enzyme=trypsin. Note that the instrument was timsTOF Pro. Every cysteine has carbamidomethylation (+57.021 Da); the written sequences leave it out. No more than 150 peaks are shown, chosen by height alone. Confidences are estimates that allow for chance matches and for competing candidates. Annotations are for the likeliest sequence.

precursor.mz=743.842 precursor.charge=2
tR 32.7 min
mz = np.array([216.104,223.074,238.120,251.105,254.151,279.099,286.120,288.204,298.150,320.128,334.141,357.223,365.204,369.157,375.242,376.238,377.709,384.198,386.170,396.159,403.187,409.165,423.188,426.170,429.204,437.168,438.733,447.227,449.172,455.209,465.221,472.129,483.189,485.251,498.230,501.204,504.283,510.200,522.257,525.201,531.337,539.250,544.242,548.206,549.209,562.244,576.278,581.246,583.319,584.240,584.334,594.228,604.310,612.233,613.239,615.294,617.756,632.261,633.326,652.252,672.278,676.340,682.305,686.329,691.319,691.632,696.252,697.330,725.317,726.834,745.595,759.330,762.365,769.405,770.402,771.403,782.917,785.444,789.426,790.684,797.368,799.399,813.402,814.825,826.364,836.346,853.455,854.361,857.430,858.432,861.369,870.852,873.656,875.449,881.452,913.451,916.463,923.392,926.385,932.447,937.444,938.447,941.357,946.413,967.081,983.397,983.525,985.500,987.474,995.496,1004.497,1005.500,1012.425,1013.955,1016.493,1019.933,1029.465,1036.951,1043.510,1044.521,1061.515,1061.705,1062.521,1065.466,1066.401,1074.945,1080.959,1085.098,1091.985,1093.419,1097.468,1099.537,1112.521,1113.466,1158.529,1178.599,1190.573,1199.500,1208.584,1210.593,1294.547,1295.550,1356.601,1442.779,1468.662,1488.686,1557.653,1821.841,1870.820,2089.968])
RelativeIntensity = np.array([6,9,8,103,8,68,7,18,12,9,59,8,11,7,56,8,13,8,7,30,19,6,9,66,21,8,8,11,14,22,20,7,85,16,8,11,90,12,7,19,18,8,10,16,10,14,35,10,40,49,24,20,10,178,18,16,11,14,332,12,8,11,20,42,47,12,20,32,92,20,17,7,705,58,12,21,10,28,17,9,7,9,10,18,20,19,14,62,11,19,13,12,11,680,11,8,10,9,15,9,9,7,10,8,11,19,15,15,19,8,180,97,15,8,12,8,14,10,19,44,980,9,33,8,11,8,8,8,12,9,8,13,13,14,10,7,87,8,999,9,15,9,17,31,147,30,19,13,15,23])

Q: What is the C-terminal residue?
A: Residue: arginine (R).

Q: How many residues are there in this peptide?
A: Length: 12 residues.

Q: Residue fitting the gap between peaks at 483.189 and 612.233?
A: The interval measures 129.044 and matches glutamate (E), residue mass 129.043.

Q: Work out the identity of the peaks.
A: 288.204 y2+ +IR, 504.283 y4+ +ES, 633.326 y5+ +E, 762.365 y6+ +E, 875.449 y7+ +L, 1004.497 y8+ +E, 1061.515 y9+ +G, 1208.584 y10+ +F, 686.329 y11++ +Y, 279.099 b2+ +DY, 426.170 b3+ +F, 483.189 b4+ +G, 612.233 b5+ +E, 725.317 b6+ +L, 854.361 b7+ +E, 983.397 b8+ +E, 357.223 y3-H2O+, 858.432 y7-NH3+, 987.474 y8-NH3+, 1043.510 y9-H2O+, 522.257 y9-H2O++, 1190.573 y10-H2O+, 594.228 b5-H2O+, 836.346 b7-H2O+, 1294.547 b11-H2O+, 251.105 a2+, 584.240 a5+, 826.364 a7+, 334.141 FGE internal, 447.227 FGEL internal, 613.239 b5+ M+1, 1005.500 y8+ M+1, 1062.521 y9+ M+1, 1295.550 b11-H2O+ M+1

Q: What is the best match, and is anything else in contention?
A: DYFGELEEESIR
ID confidence: very high
Lower-ranked matches: none close

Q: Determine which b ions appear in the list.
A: b2, b3, b4, b5, b6, b7 and b8.

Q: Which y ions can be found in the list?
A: y2, y4, y5, y6, y7, y8, y9, y10 and y11.